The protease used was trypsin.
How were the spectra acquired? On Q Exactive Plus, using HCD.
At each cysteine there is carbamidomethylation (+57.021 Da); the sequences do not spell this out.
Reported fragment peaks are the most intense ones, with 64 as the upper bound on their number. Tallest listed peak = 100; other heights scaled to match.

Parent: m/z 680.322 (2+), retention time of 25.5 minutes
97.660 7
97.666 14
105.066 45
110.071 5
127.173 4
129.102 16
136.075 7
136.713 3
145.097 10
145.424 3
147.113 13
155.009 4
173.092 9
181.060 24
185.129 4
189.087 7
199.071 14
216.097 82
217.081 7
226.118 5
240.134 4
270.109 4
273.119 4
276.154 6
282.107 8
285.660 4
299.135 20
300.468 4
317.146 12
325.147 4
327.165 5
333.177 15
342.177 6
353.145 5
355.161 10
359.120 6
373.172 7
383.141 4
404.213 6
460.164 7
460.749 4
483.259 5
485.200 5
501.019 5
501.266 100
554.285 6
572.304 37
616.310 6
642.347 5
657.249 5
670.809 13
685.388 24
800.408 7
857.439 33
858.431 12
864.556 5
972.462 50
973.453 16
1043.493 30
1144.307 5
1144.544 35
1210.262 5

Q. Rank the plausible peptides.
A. SQTADGN[Deamidated]IAPAGEK [very strong, 99%]

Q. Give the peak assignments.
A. 147.113 [y(1)], 276.154 [y(2)], 333.177 [y(3)], 404.213 [y(4)], 501.266 [y(5)], 572.304 [y(6)], 685.388 [y(7)], 800.408 [y(8)], 857.439 [y(9)], 972.462 [y(10)], 1043.493 [y(11)], 1144.544 [y(12)], 216.097 [b(2)], 317.146 [b(3)], 129.102 [y(1)-H2O], 483.259 [y(5)-H2O], 199.071 [b(2)-NH3], 299.135 [b(3)-H2O], 485.200 [b(5)-H2O], 657.249 [b(7)-H2O], 145.097 [int TA-CO], 173.092 [int TA], 185.129 [int IA], 226.118 [int PAG], 240.134 [int APA], 355.161 [int PAGE], 359.120 [int ADGN[Deamidated]]

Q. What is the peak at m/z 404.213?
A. Peak at m/z 404.213, assigned y(4): the last 4 residues (AGEK), charge 1+.

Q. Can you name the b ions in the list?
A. b2 and b3.

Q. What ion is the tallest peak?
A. m/z 501.266 is due to y(5), that is, the last 5 residues (PAGEK), charge 1+.